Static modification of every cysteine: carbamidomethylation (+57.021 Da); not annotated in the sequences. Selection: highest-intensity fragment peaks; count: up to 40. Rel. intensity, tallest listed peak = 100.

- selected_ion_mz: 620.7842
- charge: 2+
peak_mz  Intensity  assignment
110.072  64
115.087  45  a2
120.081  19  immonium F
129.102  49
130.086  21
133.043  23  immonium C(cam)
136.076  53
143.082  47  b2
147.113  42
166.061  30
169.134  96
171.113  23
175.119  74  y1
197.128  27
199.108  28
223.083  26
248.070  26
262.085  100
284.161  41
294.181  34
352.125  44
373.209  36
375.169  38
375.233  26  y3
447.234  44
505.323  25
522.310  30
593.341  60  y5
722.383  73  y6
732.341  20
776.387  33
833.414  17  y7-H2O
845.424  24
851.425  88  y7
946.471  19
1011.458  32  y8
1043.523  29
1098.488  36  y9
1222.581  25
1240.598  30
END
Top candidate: AASCEEAFTVR
Assignment confidence: firm
Other contenders: -
Mods: only the fixed ones
Bond coverage: 7 of 10
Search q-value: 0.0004
Protein's organism: Spodoptera frugiperda

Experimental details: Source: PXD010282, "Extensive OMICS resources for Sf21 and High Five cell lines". Species in the dataset: Spodoptera frugiperda and Trichoplusia ni. Experimental condition: strain: Sf21; material: cells; extract: tryptic peptides, high pH reversed-phase prefractionated; method: MaxQuant Andromeda peak list, HCD FTMS. The digestion used trypsin. The peak lists were processed by MaxQuant, which moves fragments of known charge to their 1+ m/z.